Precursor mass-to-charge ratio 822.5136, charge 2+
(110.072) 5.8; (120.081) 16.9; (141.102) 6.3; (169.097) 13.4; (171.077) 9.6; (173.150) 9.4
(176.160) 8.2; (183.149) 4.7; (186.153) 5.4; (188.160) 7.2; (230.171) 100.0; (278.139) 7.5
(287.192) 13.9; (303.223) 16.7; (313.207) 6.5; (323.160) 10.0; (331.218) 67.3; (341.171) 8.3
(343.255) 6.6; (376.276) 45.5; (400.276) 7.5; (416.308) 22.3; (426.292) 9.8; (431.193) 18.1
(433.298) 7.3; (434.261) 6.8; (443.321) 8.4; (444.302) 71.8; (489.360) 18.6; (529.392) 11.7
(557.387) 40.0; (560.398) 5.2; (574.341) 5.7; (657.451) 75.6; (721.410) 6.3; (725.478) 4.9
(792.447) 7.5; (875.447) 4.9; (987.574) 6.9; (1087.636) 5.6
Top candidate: (+229.16)-TILPAFDPALK(+229.16)
Confidence: 99%
Modified residues: a TMT 6/10/11-plex tag on the N-terminus and a TMT 6/10/11-plex tag on K11; Chemical formula: C73[13C]8H132N14[15N]2O19; Precursor error: +3.8 ppm; Cleavages seen: 8 of 10; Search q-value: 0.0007; Neutral mass: 1643.013 Da
Fragment matches: 120.081 [imm. F], 141.102 [internal PA-CO], 169.097 [internal PA], 230.171 [whole tag], 303.223 [a1], 331.218 [b1], 376.276 [y1], 416.308 [a2], 426.292 [b2-H2O], 431.193 [internal PAFD], 444.302 [b2], 489.360 [y2], 529.392 [a3], 557.387 [b3], 560.398 [y3], 657.451 [y4], 725.478 [b5], 987.574 [b7], 1087.636 [y8]

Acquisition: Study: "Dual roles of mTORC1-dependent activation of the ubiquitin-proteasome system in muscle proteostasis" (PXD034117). Species sampled: Mus musculus. Sample details: material: skeletal muscle. The digesting enzyme was trypsin. The mass spectrometer used for acquisition was Q Exactive HF.